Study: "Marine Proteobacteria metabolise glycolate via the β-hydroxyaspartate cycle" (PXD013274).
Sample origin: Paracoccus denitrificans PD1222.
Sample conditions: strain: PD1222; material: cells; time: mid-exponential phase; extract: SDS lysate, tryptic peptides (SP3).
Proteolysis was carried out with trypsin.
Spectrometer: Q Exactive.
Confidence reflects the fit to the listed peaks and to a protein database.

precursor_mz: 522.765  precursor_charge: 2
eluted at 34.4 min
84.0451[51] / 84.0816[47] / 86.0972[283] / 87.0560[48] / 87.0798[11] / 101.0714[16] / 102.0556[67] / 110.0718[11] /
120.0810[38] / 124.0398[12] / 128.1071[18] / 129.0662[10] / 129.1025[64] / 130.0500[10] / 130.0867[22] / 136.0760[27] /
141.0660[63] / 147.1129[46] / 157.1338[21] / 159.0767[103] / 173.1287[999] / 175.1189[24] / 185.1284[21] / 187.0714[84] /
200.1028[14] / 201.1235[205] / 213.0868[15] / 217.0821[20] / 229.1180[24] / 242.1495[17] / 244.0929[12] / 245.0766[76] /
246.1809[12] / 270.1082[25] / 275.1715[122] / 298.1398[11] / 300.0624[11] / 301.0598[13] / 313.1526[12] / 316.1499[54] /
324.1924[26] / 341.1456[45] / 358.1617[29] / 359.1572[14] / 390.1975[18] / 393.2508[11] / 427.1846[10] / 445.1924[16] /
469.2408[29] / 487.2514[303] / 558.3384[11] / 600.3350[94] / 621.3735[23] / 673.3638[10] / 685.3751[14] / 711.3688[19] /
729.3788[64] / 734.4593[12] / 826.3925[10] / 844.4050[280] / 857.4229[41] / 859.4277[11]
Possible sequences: {"SLDELPDGAK": "99%"}
Elemental formula: C44H73N11O18; Calculated mass: 1043.5135 Da; Share of listed intensity explained: 81%; Cleavages seen: 7 of 9; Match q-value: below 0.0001; Protein's organism: Paracoccus denitrificans; Neutral mass: 1043.515 Da; Order not shown by the fragments: S1-L2, G8-A9
Interpreted peaks: 84.0451 (imm(E-H2O)), 84.0816 (imm(K-NH3)), 86.0972 (imm(L/I)), 101.0714 (int(GA-CO)), 102.0556 (imm(E)), 129.0662 (int(GA)), 129.1025 (y1-H2O), 130.0867 (y1-NH3), 147.1129 (y1), 173.1287 (a2), 201.1235 (b2), 213.0868 (int(PD)), 217.0821 (int(DE-CO)), 229.1180 (int(LD)), 244.0929 (int(DGA)), 245.0766 (int(DE)), 270.1082 (int(PDG)), 275.1715 (y3), 298.1398 (b3-H2O), 316.1499 (b3), 341.1456 (int(PDGA)), 358.1617 (int(LDE)), 390.1975 (y4), 427.1846 (b4-H2O), 445.1924 (b4), 469.2408 (y5-H2O), 487.2514 (y5), 600.3350 (y6), 711.3688 (y7-H2O), 729.3788 (y7), 826.3925 (y8-H2O), 844.4050 (y8)